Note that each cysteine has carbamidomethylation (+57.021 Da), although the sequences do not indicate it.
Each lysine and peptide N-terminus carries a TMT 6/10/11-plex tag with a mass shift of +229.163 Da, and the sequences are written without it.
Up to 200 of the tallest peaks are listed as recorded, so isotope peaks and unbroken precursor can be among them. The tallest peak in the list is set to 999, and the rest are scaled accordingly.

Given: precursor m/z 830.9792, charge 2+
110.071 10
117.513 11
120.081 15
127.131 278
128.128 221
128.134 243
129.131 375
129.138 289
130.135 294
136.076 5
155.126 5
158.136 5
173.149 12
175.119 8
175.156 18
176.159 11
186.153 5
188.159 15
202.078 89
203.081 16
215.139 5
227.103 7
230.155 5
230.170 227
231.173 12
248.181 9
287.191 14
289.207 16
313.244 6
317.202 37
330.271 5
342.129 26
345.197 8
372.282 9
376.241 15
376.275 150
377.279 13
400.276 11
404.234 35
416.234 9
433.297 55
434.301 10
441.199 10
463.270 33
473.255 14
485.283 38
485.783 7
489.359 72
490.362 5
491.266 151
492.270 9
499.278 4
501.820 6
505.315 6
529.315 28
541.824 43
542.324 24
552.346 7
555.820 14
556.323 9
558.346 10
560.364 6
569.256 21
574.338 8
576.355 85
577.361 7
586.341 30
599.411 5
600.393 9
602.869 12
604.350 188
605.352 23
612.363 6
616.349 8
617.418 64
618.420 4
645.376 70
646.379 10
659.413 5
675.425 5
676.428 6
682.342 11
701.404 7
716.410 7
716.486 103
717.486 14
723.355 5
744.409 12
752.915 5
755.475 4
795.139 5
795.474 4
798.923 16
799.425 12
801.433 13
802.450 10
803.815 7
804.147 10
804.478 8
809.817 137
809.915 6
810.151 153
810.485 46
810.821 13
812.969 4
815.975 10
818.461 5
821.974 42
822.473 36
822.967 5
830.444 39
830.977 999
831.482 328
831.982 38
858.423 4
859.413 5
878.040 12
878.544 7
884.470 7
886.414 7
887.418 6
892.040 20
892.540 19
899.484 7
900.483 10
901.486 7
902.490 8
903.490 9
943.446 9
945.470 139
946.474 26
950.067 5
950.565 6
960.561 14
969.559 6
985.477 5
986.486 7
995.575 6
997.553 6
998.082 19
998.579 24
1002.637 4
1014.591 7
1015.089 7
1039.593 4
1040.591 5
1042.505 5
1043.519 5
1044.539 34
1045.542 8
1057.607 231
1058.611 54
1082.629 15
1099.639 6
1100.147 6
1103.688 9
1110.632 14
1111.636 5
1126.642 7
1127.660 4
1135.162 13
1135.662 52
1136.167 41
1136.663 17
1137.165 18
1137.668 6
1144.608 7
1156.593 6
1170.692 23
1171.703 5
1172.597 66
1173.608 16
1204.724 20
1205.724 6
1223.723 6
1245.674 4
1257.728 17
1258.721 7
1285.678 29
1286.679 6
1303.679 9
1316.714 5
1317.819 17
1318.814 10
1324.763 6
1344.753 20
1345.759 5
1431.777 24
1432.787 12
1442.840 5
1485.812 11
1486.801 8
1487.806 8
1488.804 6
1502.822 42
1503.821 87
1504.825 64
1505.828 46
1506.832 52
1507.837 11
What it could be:
1. SSSLPEDVQIK, confident, 99%
Mods: only the fixed ones; Elemental formula: C67[13C]8H127N15[15N]2O24; Calculated monoisotopic mass: 1659.9449 Da; Intensity explained: 71%; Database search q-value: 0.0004; Neutral mass: 1659.944 Da; Termini: one end was not made by the enzyme; Order not fixed by the main ion series: E6-D7
Assigned peaks:
mz,ion
830.977,prec 2+
129.131,tag reporter
831.482,prec 2+ isotope
130.135,tag reporter
129.138,tag reporter
127.131,tag reporter
128.134,tag reporter
1057.607,y7
230.170,whole tag
128.128,tag reporter
604.350,b4
491.266,b3
376.275,y1
945.470,b7
716.486,y4
576.355,a4
489.359,y2
1172.597,b9
617.418,y3
1058.611,y7 isotope
821.974,prec-H2O 2+
831.982,prec 2+ 2nd isotope
317.202,b1
822.473,prec-H2O 2+ isotope
404.234,b2
1044.539,b8
463.270,a3
586.341,b4-H2O
1285.678,b10
342.129,int. PED
946.474,b7 isotope
605.352,b4 isotope
1170.692,y8
569.256,int. PEDVQ
1344.753,y10
1257.728,y9
289.207,a1
1173.608,b9 isotope
376.241,a2
960.561,y6
717.486,y4 isotope
473.255,b3-H2O
377.279,y1 isotope
231.173,whole tag isotope
682.342,int. PEDVQI
441.199,int. PEDV
492.270,b3 isotope
600.393,y3-NH3
1045.542,b8 isotope
1144.608,a9
227.103,int. PE
701.404,b5
577.361,a4 isotope
1258.721,y9 isotope
1286.679,b10 isotope
1171.703,y8 isotope
1345.759,y10 isotope
1040.591,y7-NH3
490.362,y2 isotope
599.411,y3-H2O
618.420,y3 isotope
1039.593,y7-H2O

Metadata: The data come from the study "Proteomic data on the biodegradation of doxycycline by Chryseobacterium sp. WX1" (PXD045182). Sample: Chryseobacterium sp. P567. Experimental condition: strain: WX1; material: cells; time: 24 h; medium: doxycycline degradation medium. Enzymatic digestion was performed using trypsin. Fragment spectra were generated by HCD and measured on Orbitrap Exploris 480.